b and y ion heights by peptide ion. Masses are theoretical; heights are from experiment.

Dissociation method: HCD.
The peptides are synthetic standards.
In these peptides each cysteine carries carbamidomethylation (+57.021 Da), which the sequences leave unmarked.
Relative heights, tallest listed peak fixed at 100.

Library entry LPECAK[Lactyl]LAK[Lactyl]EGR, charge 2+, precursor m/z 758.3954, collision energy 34
<peaks>
175.1190[30] = y1,
211.1441[25] = b2,
232.1404[33] = y2,
340.1867[14] = b3,
361.1830[24] = y3,
473.2718[3] = y7^2+,
561.2991[39] = y4,
632.3362[82] = y5,
745.4203[100] = y6,
945.5364[74] = y7,
1016.5735[71] = y8
</peaks>

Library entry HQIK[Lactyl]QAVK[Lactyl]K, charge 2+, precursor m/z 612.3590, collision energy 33
<peaks>
147.1128[27] = y1,
266.1248[69] = b2,
290.1661[4] = b4^2+,
347.2289[100] = y2,
354.1954[13] = b5^2+,
379.2088[21] = b3,
389.7140[15] = b6^2+,
423.2582[2] = y6^2+,
439.2481[1] = b7^2+,
446.2973[18] = y3,
479.8002[1] = y7^2+,
517.3344[20] = y4,
543.8295[3] = y8^2+,
579.3250[21] = b4,
645.3930[17] = y5,
707.3835[24] = b5,
778.4206[52] = b6,
845.5091[37] = y6,
877.4890[58] = b7,
958.5931[67] = y7,
1077.6051[15] = b8,
1086.6517[35] = y8
</peaks>

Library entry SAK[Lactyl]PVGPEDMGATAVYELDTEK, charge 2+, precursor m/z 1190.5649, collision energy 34
<peaks>
147.1128[10] = y1,
159.0764[7] = b2,
276.1554[5] = y2,
359.1925[100] = b3,
377.2031[17] = y3,
456.2453[6] = b4,
492.2300[22] = y4,
555.3137[6] = b5,
605.3141[24] = y5,
612.3351[5] = b6,
734.3567[20] = y6,
836.3746[5] = y15^2+,
884.9009[4] = y16^2+,
897.4200[46] = y7,
913.4117[7] = y17^2+,
996.4884[22] = y8,
1011.4722[23] = y19^2+,
1067.5255[24] = y9,
1168.5732[33] = y10,
1239.6104[13] = y11,
1296.6318[39] = y12,
1427.6722[23] = y13,
1542.6992[12] = y14,
1768.7946[11] = y16,
1825.8160[22] = y17
</peaks>

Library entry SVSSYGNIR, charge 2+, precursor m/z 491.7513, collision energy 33
<peaks>
175.1190[11] = y1,
187.1077[22] = b2,
274.1397[3] = b3,
288.2030[2] = y2,
311.6690[1] = y5^2+,
459.2674[19] = y4,
622.3307[17] = y5,
709.3628[19] = y6,
796.3948[100] = y7
</peaks>

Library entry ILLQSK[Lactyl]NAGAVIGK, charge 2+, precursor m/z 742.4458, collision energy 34
<peaks>
147.1128[16] = y1,
204.1343[62] = y2,
227.1754[100] = b2,
317.2183[43] = y3,
340.2595[12] = b3,
416.2867[20] = y4,
465.2744[2] = y9^2+,
468.3181[4] = b4,
487.3239[8] = y5,
499.2875[2] = b9^2+,
508.7904[2] = y10^2+,
544.3453[25] = y6,
572.8196[4] = y11^2+,
615.3824[19] = y7,
629.3617[3] = y12^2+,
729.4254[34] = y8,
755.4662[1] = b6,
929.5414[20] = y9,
940.5462[2] = b8,
997.5677[2] = b9,
1016.5735[75] = y10,
1068.6047[2] = b10,
1144.6321[28] = y11,
1257.7162[26] = y12,
1370.8002[4] = y13
</peaks>

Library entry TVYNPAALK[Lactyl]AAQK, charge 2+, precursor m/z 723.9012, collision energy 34
<peaks>
147.1128[23] = y1,
201.1234[56] = b2,
275.1714[8] = y2,
346.2085[10] = y3,
364.1867[10] = b3,
401.2451[4] = y7^2+,
417.2456[25] = y4,
478.2296[5] = b4,
485.2900[35] = y9^2+,
617.3617[19] = y5,
730.4457[21] = y6,
801.4828[31] = y7,
872.5200[14] = y8,
969.5728[100] = y9,
1083.6157[18] = y10,
1246.6790[25] = y11
</peaks>

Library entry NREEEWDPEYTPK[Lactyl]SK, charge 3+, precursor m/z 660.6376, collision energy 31
<peaks>
147.1128[27] = y1,
234.1448[16] = y2,
265.1219[1] = b4^2+,
266.1605[2] = y4^2+,
271.1513[5] = b2,
329.6432[1] = b5^2+,
398.2160[6] = y6^2+,
422.6828[3] = b6^2+,
434.2609[5] = y3,
462.7373[1] = y7^2+,
480.1963[5] = b7^2+,
511.2637[64] = y8^2+,
528.7227[3] = b8^2+,
529.2365[19] = b4,
531.3137[64] = y4,
593.2440[1] = b9^2+,
632.3614[32] = y5,
658.2791[55] = b5,
661.8168[1] = y10^2+,
674.7756[1] = b10^2+,
725.2995[5] = b11^2+,
726.3381[2] = y11^2+,
795.4247[40] = y6,
844.3584[16] = b6,
924.4673[27] = y7,
959.3854[100] = b7,
1021.5201[30] = y8,
1185.4807[9] = b9,
1348.5441[1] = b10
</peaks>

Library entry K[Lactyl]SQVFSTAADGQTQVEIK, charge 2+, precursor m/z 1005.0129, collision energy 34
<peaks>
147.1128[8] = y1,
260.1969[17] = y2,
288.1554[42] = b2,
389.2395[16] = y3,
416.2140[100] = b3,
488.3079[14] = y4,
515.2824[35] = b4,
616.3665[13] = y5,
662.3508[9] = b5,
717.4141[25] = y6,
902.4942[41] = y8,
1017.5211[30] = y9,
1088.5582[36] = y10,
1159.5953[34] = y11,
1260.6431[27] = y12,
1347.6750[62] = y13,
1494.7434[56] = y14,
1593.8119[15] = y15,
1808.9025[4] = y17
</peaks>

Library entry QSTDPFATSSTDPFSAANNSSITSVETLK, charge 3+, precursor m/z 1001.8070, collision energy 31
<peaks>
147.1128[100] = y1,
216.0979[11] = b2,
260.1969[13] = y2,
361.2445[25] = y3,
389.2213[46] = y7^2+,
432.1725[22] = b4,
489.2793[17] = y9^2+,
490.2871[39] = y4,
529.2253[29] = b5,
589.3555[30] = y5,
676.2937[14] = b6,
676.3876[23] = y6,
717.8754[6] = y14^2+,
747.3308[54] = b7,
777.4352[55] = y7,
848.3785[39] = b8,
883.4520[51] = y17^2+,
890.5193[22] = y8,
935.4105[46] = b9,
940.9655[4] = y18^2+,
977.5513[22] = y9,
991.4893[21] = y19^2+,
1022.4425[17] = b10,
1064.5834[19] = y10,
1123.4902[24] = b11,
1178.6263[44] = y11,
1292.6692[93] = y12,
1335.5699[8] = b13,
1363.7063[44] = y13,
1394.6616[4] = y27^2+,
1434.7434[30] = y14,
1482.6383[2] = b14,
1521.7755[9] = y15,
1569.6704[6] = b15,
1765.8967[14] = y17
</peaks>

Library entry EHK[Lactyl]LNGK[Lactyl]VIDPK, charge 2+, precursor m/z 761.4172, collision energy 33
<peaks>
147.1128[22] = y1,
244.1656[100] = y2,
267.1088[33] = b2,
359.1925[7] = y3,
467.2249[38] = b3,
472.2766[5] = y4,
528.3084[1] = y9^2+,
571.3450[3] = y5,
580.3090[8] = b4,
751.3734[3] = b6,
828.4825[7] = y7
</peaks>

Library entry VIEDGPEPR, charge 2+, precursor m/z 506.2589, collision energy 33
<peaks>
175.1190[9] = y1,
213.1598[24] = b2,
249.6372[2] = y4^2+,
272.1717[37] = y2,
278.1479[2] = y5^2+,
342.2024[2] = b3,
401.2143[1] = y3,
456.7247[1] = y8^2+,
457.2293[1] = b4,
498.2671[9] = y4,
555.2885[72] = y5,
670.3155[31] = y6,
799.3581[100] = y7,
912.4421[13] = y8
</peaks>

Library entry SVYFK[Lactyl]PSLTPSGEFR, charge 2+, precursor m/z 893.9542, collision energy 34
<peaks>
175.1190[4] = y1,
187.1077[6] = b2,
322.1874[5] = y2,
350.1711[15] = b3,
451.2299[1] = y3,
497.2395[2] = b4,
508.2514[1] = y4,
545.7800[1] = y10^2+,
595.2834[1] = y5,
645.8381[1] = y11^2+,
692.3362[11] = y6,
697.3555[1] = b5,
793.3839[6] = y7,
906.4680[3] = y8,
993.5000[5] = y9,
1090.5527[100] = y10,
1290.6688[10] = y11,
1437.7373[5] = y12,
1600.8005[1] = y13
</peaks>

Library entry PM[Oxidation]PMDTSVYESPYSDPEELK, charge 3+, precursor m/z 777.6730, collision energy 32
<peaks>
147.1128[70] = y1,
245.0954[50] = b2,
260.1969[21] = y2,
389.2395[2] = y3,
473.1887[11] = b4,
490.7322[9] = y8^2+,
539.2586[21] = y9^2+,
582.7746[14] = y10^2+,
588.2156[15] = b5,
615.3348[100] = y5,
647.2959[5] = y11^2+,
689.2633[14] = b6,
730.3618[17] = y6,
776.2953[35] = b7,
817.3938[58] = y7,
872.4016[17] = y15^2+,
875.3638[33] = b8,
980.4571[54] = y8,
995.4353[5] = y17^2+,
1077.5099[49] = y9,
1164.5419[46] = y10,
1167.4697[2] = b10,
1293.5845[3] = y11,
1456.6478[3] = y12,
1555.7162[6] = y13
</peaks>

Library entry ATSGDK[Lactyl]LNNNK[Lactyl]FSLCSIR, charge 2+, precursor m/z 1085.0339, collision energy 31
<peaks>
173.0921[20] = b2,
175.1190[100] = y1,
260.1241[3] = b3,
288.2030[19] = y2,
375.2350[81] = y3,
432.1725[27] = b5,
632.2886[25] = b6,
644.3124[13] = b11^2+,
745.3727[28] = b7,
859.4156[11] = b8,
926.9647[2] = y14^2+,
973.4585[17] = b9,
1087.5015[10] = b10,
1287.6176[4] = b11
</peaks>